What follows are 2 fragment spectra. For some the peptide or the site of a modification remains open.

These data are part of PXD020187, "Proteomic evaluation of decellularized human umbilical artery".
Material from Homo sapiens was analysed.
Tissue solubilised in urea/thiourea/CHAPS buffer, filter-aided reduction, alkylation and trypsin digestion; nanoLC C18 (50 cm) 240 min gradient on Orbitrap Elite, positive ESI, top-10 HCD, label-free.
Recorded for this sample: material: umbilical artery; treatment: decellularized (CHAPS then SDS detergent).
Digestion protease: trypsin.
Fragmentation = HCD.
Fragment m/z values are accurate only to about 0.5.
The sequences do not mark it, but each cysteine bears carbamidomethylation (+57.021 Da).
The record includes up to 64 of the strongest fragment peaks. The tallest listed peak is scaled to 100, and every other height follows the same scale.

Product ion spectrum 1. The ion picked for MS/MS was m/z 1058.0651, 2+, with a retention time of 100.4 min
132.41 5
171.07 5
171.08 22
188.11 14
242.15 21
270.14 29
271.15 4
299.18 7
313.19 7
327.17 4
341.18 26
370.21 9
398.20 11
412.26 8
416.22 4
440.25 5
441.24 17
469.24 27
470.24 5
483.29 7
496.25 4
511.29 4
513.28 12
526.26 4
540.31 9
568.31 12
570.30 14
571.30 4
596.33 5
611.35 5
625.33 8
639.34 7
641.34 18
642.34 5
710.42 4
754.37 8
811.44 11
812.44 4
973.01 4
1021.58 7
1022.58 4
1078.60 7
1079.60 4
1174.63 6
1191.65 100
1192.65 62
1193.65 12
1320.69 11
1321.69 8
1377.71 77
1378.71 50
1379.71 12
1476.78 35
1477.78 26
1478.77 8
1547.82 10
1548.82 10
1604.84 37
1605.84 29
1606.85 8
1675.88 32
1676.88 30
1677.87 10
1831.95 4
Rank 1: IRQGLPATSDIKDVDSLMR
Probability: 0.90
Intensity explained: 48%
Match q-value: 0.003
Annotation: a2 at 242.15, b2 at 270.14, a3 at 370.21, b3 at 398.20, a5 at 540.31, b5 at 568.31, y10(2+) at 596.33, b12(2+) at 641.34, b10-H2O at 1021.58, y10-NH3 at 1174.63, y10 at 1191.65, y10 13C at 1192.65, b13-H2O at 1377.71, b13-H2O 13C at 1378.71, b14-H2O at 1476.78, y14 at 1547.82, y14 13C at 1548.82

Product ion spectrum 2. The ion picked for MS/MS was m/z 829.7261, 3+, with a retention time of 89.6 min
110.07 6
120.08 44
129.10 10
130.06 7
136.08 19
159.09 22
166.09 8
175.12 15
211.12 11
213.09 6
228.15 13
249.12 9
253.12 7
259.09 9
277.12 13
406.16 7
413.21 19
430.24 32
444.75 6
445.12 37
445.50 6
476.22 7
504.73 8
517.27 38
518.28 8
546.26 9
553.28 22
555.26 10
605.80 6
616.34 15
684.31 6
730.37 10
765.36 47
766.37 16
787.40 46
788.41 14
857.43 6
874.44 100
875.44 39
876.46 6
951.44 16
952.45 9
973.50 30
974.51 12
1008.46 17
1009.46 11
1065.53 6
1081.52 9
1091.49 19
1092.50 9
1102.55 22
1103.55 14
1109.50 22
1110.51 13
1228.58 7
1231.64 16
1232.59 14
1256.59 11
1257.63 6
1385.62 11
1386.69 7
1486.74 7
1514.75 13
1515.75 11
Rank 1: unassigned